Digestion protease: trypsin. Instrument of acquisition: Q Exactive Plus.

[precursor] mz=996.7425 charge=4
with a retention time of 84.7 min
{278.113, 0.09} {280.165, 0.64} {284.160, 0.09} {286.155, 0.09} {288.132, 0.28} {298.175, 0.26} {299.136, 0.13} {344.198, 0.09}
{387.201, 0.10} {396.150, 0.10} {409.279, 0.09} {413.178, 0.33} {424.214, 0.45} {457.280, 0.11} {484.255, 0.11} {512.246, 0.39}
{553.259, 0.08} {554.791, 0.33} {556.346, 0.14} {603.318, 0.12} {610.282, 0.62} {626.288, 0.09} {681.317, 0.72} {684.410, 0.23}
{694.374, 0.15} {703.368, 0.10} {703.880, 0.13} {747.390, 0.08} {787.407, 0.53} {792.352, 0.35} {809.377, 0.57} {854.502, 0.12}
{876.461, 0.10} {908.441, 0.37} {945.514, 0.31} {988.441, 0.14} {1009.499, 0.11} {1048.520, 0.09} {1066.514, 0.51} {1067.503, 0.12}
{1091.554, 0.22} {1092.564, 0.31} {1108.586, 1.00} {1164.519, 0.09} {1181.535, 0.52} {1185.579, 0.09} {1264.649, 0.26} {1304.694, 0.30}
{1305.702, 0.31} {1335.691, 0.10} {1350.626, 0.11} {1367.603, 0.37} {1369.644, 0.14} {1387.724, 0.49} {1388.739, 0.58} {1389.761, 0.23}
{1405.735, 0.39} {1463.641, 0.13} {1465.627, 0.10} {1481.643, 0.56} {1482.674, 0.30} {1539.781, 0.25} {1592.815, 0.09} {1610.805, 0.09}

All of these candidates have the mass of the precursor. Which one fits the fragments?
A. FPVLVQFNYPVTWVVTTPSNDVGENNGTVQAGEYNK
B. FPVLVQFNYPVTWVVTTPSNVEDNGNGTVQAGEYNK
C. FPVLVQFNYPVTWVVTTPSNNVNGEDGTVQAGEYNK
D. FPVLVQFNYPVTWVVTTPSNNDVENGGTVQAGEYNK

Choice C (FPVLVQFNYPVTWVVTTPSNNVNGEDGTVQAGEYNK). Looking at matched b and y ions, we get 16 for A, 16 for B, 19 for C and 16 for D.

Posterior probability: 0.99
Assigned peaks:
278.113  int. NY
280.165  int. PVT-18
286.155  int. WV
288.132  int. TW
298.175  int. PVT
299.136  int. PSN
344.198  b3
387.201  int. VTW
409.279  int. PVLV
413.178  int. PSNN
424.214  y3
457.280  b4
484.255  int. PVTW
512.246  int. PSNNV
553.259  y4
556.346  b5
610.282  y5
626.288  int. PSNNVN
681.317  y6
684.410  b6
792.352  y7-17
809.377  y7
908.441  y8
945.514  b8
988.441  y19-17^2
1009.499  y9
1066.514  y10
1091.554  b9-17
1108.586  b9
1164.519  y11-17
1181.535  y11
1304.694  b11
1305.702  b11 13C
1367.603  y13
1387.724  b12-18
1388.739  b12-17
1405.735  b12
1463.641  y14-18
1481.643  y14